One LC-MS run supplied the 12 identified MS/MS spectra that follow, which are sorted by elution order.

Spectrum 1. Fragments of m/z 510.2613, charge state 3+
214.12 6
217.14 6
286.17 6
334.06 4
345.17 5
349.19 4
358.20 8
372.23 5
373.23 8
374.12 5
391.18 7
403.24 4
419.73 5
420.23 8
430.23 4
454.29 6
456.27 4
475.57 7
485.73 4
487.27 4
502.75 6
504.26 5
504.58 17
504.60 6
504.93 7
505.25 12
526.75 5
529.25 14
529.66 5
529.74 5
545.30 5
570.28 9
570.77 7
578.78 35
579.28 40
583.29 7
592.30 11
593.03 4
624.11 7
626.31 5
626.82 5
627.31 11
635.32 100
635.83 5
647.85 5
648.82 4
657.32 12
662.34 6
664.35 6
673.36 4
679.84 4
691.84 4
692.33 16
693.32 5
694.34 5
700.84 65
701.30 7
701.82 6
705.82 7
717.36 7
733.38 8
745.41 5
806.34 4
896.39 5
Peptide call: KMIVGNHEDRSRS [90%]
Explained peaks:
y3: 349.19
b3: 373.23
b4-H2O: 454.29
y4-H2O: 487.27
p-H2O³⁺: 504.26
p-NH3³⁺: 504.58
p-H2O³⁺+i: 504.60
p-H2O³⁺+2i: 504.93
y9²⁺: 529.25
y10²⁺: 578.78
y10²⁺+i: 579.28
y11-H2O²⁺: 626.31
y11²⁺: 635.32
y12-H2O²⁺: 691.84
y12-NH3²⁺: 692.33
y12²⁺: 700.84

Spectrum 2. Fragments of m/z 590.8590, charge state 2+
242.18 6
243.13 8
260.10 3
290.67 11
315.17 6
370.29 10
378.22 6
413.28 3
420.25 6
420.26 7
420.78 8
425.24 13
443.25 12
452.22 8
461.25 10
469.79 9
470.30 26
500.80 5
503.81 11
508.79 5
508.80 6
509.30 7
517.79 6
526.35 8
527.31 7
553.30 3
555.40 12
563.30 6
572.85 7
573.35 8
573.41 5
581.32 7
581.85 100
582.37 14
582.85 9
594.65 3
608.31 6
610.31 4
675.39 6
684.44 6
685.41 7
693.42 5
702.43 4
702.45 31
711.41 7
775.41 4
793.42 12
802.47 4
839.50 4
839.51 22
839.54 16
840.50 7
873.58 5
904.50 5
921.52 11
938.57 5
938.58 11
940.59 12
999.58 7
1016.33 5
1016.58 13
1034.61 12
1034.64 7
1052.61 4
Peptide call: EIVHEGKKIK [99%]
Explained peaks:
b2: 243.13
internal-EGK: 315.17
y7²⁺: 420.26
internal-HEGK: 452.22
b4-H2O: 461.25
y8²⁺: 469.79
b9-H2O²⁺: 508.80
b9-NH3²⁺: 509.30
y5: 573.41
p-H2O²⁺: 581.85
b5: 608.31
y6-H2O: 684.44
y6: 702.45
b7-H2O: 775.41
b7: 793.42
y7: 839.51
b8: 921.52
y8: 938.58
b9-H2O: 1016.58
b9: 1034.61
y9-NH3: 1034.64

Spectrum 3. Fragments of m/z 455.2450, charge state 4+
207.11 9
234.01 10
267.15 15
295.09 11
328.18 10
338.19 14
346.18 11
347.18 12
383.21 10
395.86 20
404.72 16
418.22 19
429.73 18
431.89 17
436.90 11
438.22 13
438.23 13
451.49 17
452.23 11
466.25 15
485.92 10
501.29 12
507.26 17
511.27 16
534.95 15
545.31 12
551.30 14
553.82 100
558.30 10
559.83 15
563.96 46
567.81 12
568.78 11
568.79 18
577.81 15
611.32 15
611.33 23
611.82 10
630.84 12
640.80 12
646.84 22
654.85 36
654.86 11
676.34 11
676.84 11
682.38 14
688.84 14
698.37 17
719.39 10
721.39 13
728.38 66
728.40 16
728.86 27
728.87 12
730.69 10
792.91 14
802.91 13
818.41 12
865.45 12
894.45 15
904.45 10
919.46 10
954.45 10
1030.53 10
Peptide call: KSFFSDKRTTTTRVGS [90%]
Explained peaks:
b3-NH3: 346.18
y12³⁺: 436.90
y13³⁺: 485.92
y14³⁺: 534.95
y10-NH3²⁺: 545.31
y10²⁺: 553.82
y15³⁺: 563.96
y11²⁺: 611.33
y12²⁺: 654.85
y13-H2O²⁺: 719.39
y7: 721.39
y13²⁺: 728.38
y14-H2O²⁺: 792.91

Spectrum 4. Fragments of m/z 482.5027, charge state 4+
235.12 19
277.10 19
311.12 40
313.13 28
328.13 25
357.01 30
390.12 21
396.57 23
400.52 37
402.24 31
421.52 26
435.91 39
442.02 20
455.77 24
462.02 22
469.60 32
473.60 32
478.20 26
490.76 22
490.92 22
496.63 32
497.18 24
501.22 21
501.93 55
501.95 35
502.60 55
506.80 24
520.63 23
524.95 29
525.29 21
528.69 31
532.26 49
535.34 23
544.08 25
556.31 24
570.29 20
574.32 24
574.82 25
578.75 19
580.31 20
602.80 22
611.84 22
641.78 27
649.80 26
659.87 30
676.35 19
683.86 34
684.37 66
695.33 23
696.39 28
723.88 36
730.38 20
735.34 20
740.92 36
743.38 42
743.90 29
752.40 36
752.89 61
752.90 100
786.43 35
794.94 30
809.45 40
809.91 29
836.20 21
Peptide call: HPKTKAFVTHGGANGLYE [90%]
Explained peaks:
b2: 235.12
y2: 311.12
y10-NH3²⁺: 501.22
b15³⁺: 501.93
b10²⁺: 574.32
b10²⁺+i: 574.82
b14²⁺: 723.88
b15-H2O²⁺: 743.38
b15²⁺: 752.40

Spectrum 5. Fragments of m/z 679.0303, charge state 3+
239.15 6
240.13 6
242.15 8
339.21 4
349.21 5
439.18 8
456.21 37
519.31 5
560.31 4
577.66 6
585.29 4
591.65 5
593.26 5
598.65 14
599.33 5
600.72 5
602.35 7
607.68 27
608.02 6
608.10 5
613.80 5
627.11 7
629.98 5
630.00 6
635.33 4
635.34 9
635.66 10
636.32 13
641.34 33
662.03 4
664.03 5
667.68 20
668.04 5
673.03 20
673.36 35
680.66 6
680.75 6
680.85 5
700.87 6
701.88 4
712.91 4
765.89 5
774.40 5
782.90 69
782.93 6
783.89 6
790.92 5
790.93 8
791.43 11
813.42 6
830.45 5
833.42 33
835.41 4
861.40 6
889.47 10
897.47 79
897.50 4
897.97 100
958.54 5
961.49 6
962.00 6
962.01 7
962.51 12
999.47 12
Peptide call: IQKTPQIQVYSRHPPEN [98%]
Explained peaks:
b2: 242.15
y4-NH3: 439.18
y4: 456.21
y5: 593.26
y15³⁺: 598.65
y10²⁺: 613.80
b11-NH3²⁺: 635.34
y16³⁺: 641.34
p-H2O³⁺: 673.03
p-NH3³⁺: 673.36
b12-H2O²⁺: 712.91
y13²⁺: 782.90
b14-NH3²⁺: 830.45
y14²⁺: 833.42
y15²⁺: 897.47
y15²⁺+i: 897.97
y16²⁺: 961.49
y8: 999.47

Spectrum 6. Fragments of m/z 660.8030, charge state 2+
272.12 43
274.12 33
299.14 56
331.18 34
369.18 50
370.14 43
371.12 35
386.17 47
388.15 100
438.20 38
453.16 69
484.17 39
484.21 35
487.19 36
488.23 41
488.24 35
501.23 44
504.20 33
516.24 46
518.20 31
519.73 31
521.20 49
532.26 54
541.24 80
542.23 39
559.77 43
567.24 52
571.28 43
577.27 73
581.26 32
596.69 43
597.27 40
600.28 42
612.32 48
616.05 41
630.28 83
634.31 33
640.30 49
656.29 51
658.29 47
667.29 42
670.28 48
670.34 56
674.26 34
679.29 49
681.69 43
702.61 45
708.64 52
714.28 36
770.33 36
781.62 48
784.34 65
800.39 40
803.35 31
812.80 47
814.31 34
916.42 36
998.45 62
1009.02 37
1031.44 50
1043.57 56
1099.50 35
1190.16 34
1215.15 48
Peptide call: GNTDIEGIDTTNA [90%]
Explained peaks:
b4-H2O: 370.14
b4-NH3: 371.12
b4: 388.15
b5-NH3: 484.21
b5: 501.23
y5-NH3: 504.20
b6: 630.28
y6: 634.31
b7-NH3: 670.28
b8: 800.39
y8-NH3: 803.35
b10-H2O: 998.45
b11-H2O: 1099.50

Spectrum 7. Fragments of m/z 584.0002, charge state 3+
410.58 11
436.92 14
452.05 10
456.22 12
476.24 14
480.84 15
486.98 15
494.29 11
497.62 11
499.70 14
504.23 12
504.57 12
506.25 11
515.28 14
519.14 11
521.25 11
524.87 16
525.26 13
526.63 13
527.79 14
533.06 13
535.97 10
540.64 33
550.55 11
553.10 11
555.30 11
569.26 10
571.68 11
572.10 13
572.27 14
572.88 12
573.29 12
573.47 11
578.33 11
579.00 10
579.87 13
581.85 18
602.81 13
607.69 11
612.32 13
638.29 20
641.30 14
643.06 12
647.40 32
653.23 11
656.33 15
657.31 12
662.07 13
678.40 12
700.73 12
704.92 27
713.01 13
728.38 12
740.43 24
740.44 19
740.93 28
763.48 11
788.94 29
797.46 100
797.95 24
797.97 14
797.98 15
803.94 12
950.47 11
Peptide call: GVNADVEKHLELGKKL [90%]
Explained peaks:
p-NH3³⁺: 578.33
y11²⁺: 647.40
y12²⁺: 704.92
y13²⁺: 740.43
y13²⁺+i: 740.93
y14-NH3²⁺: 788.94
y14²⁺: 797.46
b9: 950.47

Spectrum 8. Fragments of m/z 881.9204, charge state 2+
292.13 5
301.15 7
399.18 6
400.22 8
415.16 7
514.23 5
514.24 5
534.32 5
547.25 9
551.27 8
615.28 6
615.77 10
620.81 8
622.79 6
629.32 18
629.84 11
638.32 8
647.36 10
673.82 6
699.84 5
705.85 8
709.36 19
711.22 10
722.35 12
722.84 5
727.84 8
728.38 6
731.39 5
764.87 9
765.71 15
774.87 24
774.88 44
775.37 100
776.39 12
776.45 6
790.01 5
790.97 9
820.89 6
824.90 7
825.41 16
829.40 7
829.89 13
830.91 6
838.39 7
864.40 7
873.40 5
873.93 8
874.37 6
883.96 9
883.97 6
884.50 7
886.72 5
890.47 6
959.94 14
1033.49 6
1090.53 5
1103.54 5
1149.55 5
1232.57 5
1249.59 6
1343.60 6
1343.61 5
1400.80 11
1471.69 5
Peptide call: DVPAMTEEDKNIKWS [99%]
Explained peaks:
y2: 292.13
b5: 514.23
b6: 615.28
b11²⁺: 615.77
y5: 647.36
b13-NH3²⁺: 727.84
y13²⁺: 774.87
b14-NH3²⁺: 820.89
b14²⁺: 829.40
p-NH3²⁺: 873.40
y7: 890.47
y10-NH3: 1232.57
y10: 1249.59
b12: 1343.61
b13: 1471.69

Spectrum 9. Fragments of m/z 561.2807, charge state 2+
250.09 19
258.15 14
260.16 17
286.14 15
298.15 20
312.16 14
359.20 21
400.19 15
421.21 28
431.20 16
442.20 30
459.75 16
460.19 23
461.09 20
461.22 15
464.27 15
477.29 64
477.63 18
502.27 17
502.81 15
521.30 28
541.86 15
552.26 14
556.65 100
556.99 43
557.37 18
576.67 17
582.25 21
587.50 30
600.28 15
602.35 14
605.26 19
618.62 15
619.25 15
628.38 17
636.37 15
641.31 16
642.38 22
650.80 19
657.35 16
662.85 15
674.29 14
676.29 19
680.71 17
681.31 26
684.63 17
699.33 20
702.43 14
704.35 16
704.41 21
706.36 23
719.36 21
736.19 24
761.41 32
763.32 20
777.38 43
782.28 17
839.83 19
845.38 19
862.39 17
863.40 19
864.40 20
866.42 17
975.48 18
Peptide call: SAVSGPAEYLQ [90%]
Explained peaks:
b3: 258.15
y2: 260.16
y4: 552.26
b8-H2O: 681.31
b8: 699.33
y7: 777.38
b9: 862.39
b9+i: 863.40
y8: 864.40
b10: 975.48

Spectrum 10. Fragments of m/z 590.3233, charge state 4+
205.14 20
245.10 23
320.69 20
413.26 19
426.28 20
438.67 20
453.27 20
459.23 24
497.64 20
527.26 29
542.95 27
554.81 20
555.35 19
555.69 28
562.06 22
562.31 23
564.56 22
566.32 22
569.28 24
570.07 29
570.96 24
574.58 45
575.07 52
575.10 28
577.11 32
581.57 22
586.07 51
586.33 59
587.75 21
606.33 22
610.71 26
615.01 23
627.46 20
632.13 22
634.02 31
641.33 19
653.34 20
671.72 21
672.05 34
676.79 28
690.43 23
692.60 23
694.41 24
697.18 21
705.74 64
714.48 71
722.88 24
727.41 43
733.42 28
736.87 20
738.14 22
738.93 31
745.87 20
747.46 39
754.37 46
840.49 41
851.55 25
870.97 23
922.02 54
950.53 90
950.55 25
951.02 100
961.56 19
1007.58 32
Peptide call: PM(ox)TLGYWNTRGLTHSIRLLL [90%]
Explained peaks:
y7²⁺: 426.28
b4: 459.23
p-NH3⁴⁺: 586.07
p-NH3⁴⁺+i: 586.33
y15³⁺: 615.01
y5: 627.46
y16³⁺: 634.02
y17³⁺: 671.72
y17³⁺+i: 672.05
y12²⁺: 690.43
y6: 714.48
y13-NH3²⁺: 738.93
b13-NH3²⁺: 745.87
y13²⁺: 747.46
b13²⁺: 754.37
y14²⁺: 840.49
y7: 851.55
y15²⁺: 922.02
y16²⁺: 950.53

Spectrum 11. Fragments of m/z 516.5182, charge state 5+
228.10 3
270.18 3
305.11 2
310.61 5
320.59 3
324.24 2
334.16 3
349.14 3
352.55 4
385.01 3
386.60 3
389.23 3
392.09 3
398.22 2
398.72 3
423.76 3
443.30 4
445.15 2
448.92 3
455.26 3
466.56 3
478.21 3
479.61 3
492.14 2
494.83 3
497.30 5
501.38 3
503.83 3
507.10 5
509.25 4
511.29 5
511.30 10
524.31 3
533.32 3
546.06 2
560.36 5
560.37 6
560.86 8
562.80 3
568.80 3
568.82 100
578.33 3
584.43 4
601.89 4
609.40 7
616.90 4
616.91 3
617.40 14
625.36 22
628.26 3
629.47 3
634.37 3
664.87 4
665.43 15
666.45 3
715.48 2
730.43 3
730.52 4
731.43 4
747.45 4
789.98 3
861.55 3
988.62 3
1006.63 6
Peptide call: RGYRYVILDIPLLFETKKLLK [99%]
Explained peaks:
b6²⁺: 398.22
y4: 501.38
y8²⁺: 503.83
b8²⁺: 511.30
y9²⁺: 560.36
b9²⁺: 568.82
y10²⁺: 616.90
b10²⁺: 625.36
y5: 629.47
b11-H2O²⁺: 664.87
y11²⁺: 665.43
b12²⁺: 730.43
y6: 730.52
y8-H2O: 988.62
y8: 1006.63

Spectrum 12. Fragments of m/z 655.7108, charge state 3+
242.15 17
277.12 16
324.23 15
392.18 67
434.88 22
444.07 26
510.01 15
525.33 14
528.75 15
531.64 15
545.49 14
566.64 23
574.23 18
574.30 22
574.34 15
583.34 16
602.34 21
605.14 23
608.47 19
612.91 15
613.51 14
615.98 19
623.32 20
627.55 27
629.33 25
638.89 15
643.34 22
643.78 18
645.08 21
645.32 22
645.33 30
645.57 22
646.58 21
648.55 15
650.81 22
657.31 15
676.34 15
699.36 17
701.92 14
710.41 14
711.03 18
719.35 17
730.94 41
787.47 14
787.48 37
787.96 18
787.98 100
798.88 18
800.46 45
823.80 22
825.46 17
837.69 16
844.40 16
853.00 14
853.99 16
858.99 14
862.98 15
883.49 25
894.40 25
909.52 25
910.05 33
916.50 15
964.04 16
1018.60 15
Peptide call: AKKFPLDPLITHVLPFE [90%]
Explained peaks:
y2-H2O: 277.12
internal-PLI: 324.23
y3: 392.18
y10-H2O²⁺: 574.34
y10²⁺: 583.34
b13²⁺: 730.94
b14²⁺: 787.48
b7: 800.46
y15²⁺: 883.49
b16²⁺: 909.52

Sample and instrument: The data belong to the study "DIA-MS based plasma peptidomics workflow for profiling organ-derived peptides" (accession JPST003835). Biological source: Mus musculus. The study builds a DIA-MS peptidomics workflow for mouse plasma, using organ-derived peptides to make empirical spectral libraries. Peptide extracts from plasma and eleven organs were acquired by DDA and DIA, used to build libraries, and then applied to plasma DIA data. The sample: material: liver; extract: endogenous peptide extract. Measurement was carried out with no protease digestion. The mass spectrometer used for acquisition was timsTOF HT.